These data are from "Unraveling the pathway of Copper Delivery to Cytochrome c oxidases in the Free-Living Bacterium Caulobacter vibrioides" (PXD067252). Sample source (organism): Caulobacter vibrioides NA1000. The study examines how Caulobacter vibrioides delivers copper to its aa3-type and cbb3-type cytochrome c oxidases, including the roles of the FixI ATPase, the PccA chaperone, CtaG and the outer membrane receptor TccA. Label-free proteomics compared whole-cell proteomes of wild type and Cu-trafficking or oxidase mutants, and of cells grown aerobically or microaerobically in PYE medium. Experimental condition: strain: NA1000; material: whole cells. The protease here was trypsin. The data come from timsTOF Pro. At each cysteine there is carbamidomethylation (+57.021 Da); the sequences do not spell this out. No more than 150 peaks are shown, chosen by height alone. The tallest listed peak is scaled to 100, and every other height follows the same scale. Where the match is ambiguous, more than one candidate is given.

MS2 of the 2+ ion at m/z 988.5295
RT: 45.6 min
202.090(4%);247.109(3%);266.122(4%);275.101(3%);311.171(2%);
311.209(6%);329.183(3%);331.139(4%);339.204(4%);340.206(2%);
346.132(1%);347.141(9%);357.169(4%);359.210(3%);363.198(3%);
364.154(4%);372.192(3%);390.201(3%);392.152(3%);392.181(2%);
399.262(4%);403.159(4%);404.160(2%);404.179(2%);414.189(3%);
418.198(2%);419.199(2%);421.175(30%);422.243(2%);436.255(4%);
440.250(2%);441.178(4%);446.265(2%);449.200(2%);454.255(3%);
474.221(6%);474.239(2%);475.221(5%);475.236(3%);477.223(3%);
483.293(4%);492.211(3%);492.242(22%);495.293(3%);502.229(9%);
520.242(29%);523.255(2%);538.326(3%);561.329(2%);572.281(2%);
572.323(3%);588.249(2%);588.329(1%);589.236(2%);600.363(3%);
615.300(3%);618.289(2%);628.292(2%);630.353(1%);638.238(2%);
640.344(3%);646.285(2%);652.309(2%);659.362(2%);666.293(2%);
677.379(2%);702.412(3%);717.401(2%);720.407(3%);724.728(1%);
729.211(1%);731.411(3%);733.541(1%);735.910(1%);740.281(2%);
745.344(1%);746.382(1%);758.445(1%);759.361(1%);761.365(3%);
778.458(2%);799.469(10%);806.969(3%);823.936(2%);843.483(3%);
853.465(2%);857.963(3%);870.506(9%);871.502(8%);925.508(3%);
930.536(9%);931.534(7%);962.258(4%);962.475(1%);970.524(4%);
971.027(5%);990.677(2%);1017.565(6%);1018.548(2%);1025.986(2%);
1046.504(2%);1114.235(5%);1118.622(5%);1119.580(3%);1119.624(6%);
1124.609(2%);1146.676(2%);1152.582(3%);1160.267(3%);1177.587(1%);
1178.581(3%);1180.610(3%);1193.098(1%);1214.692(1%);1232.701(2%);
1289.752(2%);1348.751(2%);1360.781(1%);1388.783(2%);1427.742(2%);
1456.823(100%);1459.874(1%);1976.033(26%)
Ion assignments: [(702.41, "y6"), (799.47, "y7 +P"), (870.51, "y8 +A"), (1017.57, "y9 +F"), (1118.62, "y10 +T"), (1456.82, "y14"), (778.46, "y15(2+) +V"), (806.97, "y16(2+) +G"), (364.15, "b3 +EYA"), (421.18, "b4 +G"), (520.24, "b5 +V"), (745.34, "b8 +PAG"), (1177.59, "b12"), (853.47, "y8-NH3"), (1214.69, "y11-NH3"), (720.41, "y14-NH3(2+)"), (275.10, "b2-H2O"), (403.16, "b4-H2O"), (502.23, "b5-H2O"), (339.20, "int(PAGL)"), (440.25, "int(PAGLT)"), (404.16, "b4-H2O iso1"), (871.50, "y8 iso1"), (1119.62, "y10 iso1")]
Sequences that fit:
1) EYAGVPAGLTFAPSLVIDR [fairly high]
Mods: none; Formula: C91H142N22O27; Calculated mass: 1975.0415 Da; Precursor mass error: +1.5 ppm; Share of listed intensity explained: 44%; Cleavages seen: 9 of 18; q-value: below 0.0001; From protein: Ferrichrome-iron receptor (CCNA_01856, A0A0H3C999); Precursor neutral mass: 1975.044 Da; Stretches of unproven order: E1-A3, P6-G8, S14-R19